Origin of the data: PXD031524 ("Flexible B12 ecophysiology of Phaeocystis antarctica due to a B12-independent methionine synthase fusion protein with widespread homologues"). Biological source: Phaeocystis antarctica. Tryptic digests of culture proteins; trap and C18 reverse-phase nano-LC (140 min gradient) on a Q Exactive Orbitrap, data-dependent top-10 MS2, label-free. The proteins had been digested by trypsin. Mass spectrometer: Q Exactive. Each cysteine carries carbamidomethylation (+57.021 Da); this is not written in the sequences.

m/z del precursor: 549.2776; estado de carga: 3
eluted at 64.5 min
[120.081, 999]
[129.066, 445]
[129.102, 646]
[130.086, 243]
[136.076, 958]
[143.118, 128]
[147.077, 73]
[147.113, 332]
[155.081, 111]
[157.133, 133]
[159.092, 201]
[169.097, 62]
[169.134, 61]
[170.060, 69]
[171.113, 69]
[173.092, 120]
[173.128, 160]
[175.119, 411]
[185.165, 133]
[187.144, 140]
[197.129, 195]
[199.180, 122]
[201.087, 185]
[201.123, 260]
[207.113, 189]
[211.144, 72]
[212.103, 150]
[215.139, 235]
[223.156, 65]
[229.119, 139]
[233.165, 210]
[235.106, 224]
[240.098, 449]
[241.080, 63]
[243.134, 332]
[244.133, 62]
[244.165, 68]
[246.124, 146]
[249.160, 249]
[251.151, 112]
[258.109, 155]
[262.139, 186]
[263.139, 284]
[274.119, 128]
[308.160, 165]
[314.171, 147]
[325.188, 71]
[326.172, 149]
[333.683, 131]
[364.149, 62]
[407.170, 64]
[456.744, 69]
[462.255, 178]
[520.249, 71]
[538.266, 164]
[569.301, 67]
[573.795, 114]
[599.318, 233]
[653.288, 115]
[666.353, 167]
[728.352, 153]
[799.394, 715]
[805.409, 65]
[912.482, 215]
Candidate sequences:
  EQIEAYIAEHSIDK, probability 99%
Calculated mass: 1644.7995 Da
Error: +7.0 ppm
Intensity explained: 40%
Backbone bonds with an ion: 10 of 13
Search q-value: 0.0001
Species: Phaeocystis antarctica
Measured neutral mass: 1644.811 Da
Marked peaks: Imm-Y = 136.076; y(7) = 799.394; y(1)-H2O = 129.102; b(2)-H2O = 240.098; y(1) = 147.113; y(1)-NH3 = 130.086; y(5) = 599.318; y(8) = 912.482; y(2) = 262.139; y(4) = 462.255; y(9) 2+ = 538.266; b(2) = 258.109; y(6) = 728.352; int(IEA) = 314.171; y(10) 2+ = 573.795; y(8) 2+ = 456.744; b(2)-NH3 = 241.080; y(2)-H2O = 244.133; int(EAY) = 364.149